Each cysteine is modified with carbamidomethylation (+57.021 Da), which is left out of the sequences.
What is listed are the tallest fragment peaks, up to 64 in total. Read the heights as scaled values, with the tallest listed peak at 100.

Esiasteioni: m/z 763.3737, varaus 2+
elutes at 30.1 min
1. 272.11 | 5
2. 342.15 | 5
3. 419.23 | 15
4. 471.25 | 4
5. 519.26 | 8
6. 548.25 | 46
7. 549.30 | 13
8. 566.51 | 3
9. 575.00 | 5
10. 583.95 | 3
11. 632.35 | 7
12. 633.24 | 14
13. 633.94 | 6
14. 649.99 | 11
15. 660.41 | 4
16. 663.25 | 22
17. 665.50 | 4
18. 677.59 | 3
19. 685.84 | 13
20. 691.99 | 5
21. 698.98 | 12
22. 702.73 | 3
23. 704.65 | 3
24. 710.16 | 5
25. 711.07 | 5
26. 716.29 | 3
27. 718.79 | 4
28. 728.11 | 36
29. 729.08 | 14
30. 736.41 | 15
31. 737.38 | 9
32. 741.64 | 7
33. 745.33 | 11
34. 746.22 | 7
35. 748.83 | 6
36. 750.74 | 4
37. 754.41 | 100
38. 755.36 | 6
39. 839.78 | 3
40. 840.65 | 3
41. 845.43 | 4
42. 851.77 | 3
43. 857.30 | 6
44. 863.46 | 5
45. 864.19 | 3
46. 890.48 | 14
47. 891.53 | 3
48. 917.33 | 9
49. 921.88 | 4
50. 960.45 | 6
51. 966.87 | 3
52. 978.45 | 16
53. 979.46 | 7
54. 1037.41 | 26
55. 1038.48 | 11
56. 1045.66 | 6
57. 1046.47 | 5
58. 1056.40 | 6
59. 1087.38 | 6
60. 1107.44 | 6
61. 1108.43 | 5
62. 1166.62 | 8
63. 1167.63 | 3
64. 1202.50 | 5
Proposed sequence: EMVEFKVDEFPR, high, 99%
Modified residues: none | Precursor error: +3.0 ppm | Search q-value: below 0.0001 | Source protein: Acetyl-CoA acetyltransferase (B2M23_01195, A0AAC9QRC8) | Residues: 210-221 | Organism: Eubacterium limosum | Neutral mass: 1524.733 Da | Residues whose order the peaks leave open: K6-V7, P11-R12
Explained peaks:
1. 272.11 | 5 y2
2. 342.15 | 5 b3-H2O
3. 419.23 | 15 y3
4. 471.25 | 4 b4-H2O
5. 519.26 | 8 y8++
6. 548.25 | 46 y4
7. 549.30 | 13 y4 iso1
8. 566.51 | 3 ?
9. 575.00 | 5 ?
10. 583.95 | 3 ?
11. 632.35 | 7 ?
12. 633.24 | 14 y10++
13. 633.94 | 6 ?
14. 649.99 | 11 ?
15. 660.41 | 4 ?
16. 663.25 | 22 y5
17. 665.50 | 4 ?
18. 677.59 | 3 ?
19. 685.84 | 13 ?
20. 691.99 | 5 ?
21. 698.98 | 12 y11++
22. 702.73 | 3 ?
23. 704.65 | 3 ?
24. 710.16 | 5 ?
25. 711.07 | 5 ?
26. 716.29 | 3 ?
27. 718.79 | 4 ?
28. 728.11 | 36 ?
29. 729.08 | 14 ?
30. 736.41 | 15 a6
31. 737.38 | 9 ?
32. 741.64 | 7 ?
33. 745.33 | 11 y6-NH3
34. 746.22 | 7 ?
35. 748.83 | 6 ?
36. 750.74 | 4 ?
37. 754.41 | 100 precursor-H2O++
38. 755.36 | 6 ?
39. 839.78 | 3 ?
40. 840.65 | 3 ?
41. 845.43 | 4 b7-H2O
42. 851.77 | 3 ?
43. 857.30 | 6 ?
44. 863.46 | 5 b7
45. 864.19 | 3 ?
46. 890.48 | 14 y7
47. 891.53 | 3 y7 iso1
48. 917.33 | 9 ?
49. 921.88 | 4 ?
50. 960.45 | 6 b8-H2O
51. 966.87 | 3 ?
52. 978.45 | 16 b8
53. 979.46 | 7 b8 iso1
54. 1037.41 | 26 y8
55. 1038.48 | 11 y8 iso1
56. 1045.66 | 6 ?
57. 1046.47 | 5 ?
58. 1056.40 | 6 ?
59. 1087.38 | 6 ?
60. 1107.44 | 6 b9
61. 1108.43 | 5 b9 iso1
62. 1166.62 | 8 y9
63. 1167.63 | 3 y9 iso1
64. 1202.50 | 5 ?

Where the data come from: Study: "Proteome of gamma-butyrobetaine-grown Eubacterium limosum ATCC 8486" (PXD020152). Sampled organism(s): Eubacterium limosum. Cells lysed (RIPA, urea/thiourea), TCA precipitated, reduced, alkylated, trypsin digested; online 2D LC (high-pH C18 in 8 fractions, then low-pH C18) on Orbitrap Fusion, data-dependent MS/MS. Recorded for this sample: strain: ATCC 8486; genome: CP019962.1; material: cells; treatment: gamma-butyrobetaine as growth substrate; dose: 50 mM; medium: defined anaerobic low salt medium. Enzyme used for proteolysis: trypsin. Instrument used: Orbitrap Fusion. The fragment scans are low resolution (about ±0.5 m/z).